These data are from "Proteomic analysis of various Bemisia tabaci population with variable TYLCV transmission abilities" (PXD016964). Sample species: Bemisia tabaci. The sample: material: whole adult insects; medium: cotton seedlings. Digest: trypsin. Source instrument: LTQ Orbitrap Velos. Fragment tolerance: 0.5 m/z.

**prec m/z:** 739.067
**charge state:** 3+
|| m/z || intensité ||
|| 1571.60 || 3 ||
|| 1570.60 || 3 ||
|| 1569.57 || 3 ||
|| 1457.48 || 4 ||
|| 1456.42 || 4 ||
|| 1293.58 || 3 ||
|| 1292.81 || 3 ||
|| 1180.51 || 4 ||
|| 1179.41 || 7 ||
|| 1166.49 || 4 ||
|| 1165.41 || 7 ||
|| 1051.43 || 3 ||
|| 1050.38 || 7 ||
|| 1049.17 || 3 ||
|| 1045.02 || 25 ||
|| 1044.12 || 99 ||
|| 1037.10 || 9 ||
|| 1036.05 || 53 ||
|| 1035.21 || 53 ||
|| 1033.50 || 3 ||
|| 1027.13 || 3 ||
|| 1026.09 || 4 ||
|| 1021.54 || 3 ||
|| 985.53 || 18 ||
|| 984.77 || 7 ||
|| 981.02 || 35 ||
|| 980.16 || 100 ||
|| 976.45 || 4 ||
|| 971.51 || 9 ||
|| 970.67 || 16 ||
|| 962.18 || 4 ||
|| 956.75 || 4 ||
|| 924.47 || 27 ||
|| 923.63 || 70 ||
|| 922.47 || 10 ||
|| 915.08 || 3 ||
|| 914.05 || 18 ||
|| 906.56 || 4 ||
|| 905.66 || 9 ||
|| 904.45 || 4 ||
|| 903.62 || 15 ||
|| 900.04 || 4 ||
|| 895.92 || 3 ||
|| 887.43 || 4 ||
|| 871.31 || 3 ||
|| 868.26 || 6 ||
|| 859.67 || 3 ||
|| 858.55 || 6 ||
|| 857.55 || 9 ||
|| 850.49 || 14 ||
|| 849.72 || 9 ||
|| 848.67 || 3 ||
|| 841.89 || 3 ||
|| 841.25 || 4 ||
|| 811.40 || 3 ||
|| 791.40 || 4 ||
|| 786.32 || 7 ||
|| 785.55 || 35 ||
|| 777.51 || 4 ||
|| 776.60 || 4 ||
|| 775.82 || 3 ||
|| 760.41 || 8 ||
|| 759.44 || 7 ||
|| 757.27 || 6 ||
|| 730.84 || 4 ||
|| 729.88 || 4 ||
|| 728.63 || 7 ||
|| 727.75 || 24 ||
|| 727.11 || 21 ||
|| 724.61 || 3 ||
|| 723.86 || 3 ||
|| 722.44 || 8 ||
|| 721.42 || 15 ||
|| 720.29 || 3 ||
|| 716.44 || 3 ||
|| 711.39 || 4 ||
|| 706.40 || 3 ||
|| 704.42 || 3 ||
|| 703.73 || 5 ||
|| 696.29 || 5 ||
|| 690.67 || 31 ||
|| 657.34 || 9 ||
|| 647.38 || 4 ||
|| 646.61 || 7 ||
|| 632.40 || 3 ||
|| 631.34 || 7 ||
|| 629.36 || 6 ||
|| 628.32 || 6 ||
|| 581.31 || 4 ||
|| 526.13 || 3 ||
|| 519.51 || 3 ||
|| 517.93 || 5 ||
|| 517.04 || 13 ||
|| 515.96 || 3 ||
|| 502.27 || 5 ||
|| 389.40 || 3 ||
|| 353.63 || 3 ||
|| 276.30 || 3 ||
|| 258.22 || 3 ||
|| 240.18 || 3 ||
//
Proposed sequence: KQLFEGGYLEQYKEIIEK [good]
Modified residues: none; Matched intensity: 48%; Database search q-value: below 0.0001; Measured neutral mass: 2214.179 Da; Residues whose order the peaks leave open: Y8-L9
Fragment ions: 502.27 is y4, 631.34 is y5 +E, 759.44 is y6 +K, 922.47 is y7 +Y, 1050.38 is y8 +Q, 1179.41 is y9 +E, 1569.57 is y13, 785.55 is y13^2, 849.72 is y14^2 +E, 923.63 is y15^2 +F, 980.16 is y16^2 +L, 1044.12 is y17^2 +Q, 517.04 is b4, 760.41 is b7 +EGG, 1165.41 is b10 +YLE, 1293.58 is b11 +Q, 857.55 is b14^2 +YKE, 914.05 is b15^2 +I, 970.67 is b16^2 +I, 1035.21 is b17^2 +E, 517.93 is b4 iso1, 632.40 is y5 iso1, 1051.43 is y8 iso1, 1166.49 is b10 iso1, 1180.51 is y9 iso1, 1570.60 is y13 iso1